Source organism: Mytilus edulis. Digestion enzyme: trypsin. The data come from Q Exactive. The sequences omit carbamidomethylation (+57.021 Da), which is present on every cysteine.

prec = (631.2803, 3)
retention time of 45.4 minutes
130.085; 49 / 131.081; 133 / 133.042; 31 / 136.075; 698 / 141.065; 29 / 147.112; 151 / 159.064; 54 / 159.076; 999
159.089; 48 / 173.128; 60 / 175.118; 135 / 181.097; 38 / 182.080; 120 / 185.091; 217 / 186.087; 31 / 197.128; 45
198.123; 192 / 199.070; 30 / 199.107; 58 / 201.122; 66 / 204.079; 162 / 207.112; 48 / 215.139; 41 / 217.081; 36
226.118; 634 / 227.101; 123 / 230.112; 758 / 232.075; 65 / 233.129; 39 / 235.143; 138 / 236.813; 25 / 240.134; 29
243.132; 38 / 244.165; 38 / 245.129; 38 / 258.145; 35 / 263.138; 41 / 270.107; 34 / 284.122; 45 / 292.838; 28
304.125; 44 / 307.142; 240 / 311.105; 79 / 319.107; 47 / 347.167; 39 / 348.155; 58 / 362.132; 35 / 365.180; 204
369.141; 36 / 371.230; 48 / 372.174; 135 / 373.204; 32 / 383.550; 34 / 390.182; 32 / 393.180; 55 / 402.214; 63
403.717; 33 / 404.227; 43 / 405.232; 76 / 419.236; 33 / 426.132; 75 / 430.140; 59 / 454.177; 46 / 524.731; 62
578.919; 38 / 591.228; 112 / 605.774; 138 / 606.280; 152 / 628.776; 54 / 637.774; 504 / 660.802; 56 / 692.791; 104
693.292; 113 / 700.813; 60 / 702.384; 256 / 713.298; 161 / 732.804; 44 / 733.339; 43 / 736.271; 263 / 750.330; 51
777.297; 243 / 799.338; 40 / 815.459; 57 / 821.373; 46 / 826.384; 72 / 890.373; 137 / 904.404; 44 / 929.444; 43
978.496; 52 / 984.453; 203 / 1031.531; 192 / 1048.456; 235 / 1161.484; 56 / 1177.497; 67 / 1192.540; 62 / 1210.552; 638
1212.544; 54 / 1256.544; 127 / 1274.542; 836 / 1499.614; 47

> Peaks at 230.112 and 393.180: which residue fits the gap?
A gap of 163.068 fits tyrosine (Y), residue mass 163.063.

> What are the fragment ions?
y1 +K at 147.112 | y2 +C at 307.142 | y3 +M[Oxidation] at 454.177 | y4 +H at 591.228 | y6 +GE at 777.297 | y7 +L at 890.373 | y9 +GT at 1048.456 | y9++ at 524.731 | y10 +E at 1177.497 | y11 +P at 1274.542 | y11++ at 637.774 | y13++ +PQ at 750.330 | b2 +TG at 159.076 | b3 +A at 230.112 | b4 +Y at 393.180 | y1-NH3 at 130.085 | y3-CH4SO at 390.182 | y6-CH4SO at 713.298 | y7-CH4SO at 826.384 | y9-CH4SO at 984.453 | y11-CH4SO at 1210.552 | y11-H2O at 1256.544 | y11-CH4SO++ at 605.774 | y11-H2O++ at 628.776 | y12-H2O++ at 692.791 | y12-NH3++ at 693.292 | b2-H2O at 141.065 | a2 at 131.081 | a4 at 365.180 | TL-H2O internal at 197.128 | PQ-CO internal at 198.123 | PE-CO internal at 199.107 | TL internal at 215.139 | PQ internal at 226.118 | PE internal at 227.101 | PEG internal at 284.122 | imm C(cam) at 133.042 | imm Y at 136.075 | y11-CH4SO++ isotope at 606.280

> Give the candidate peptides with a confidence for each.
TGAYPQPEGTLGEHM[Oxidation]CK
Confidence in the match: 0.99
Other contenders: none in contention

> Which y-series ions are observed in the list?
y1, y2, y3, y4, y6, y7, y9, y10, y11 and y13.

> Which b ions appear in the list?
b2, b3 and b4.

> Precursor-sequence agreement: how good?
m/z calculated: 631.2820. Resulting error: -2.6 ppm.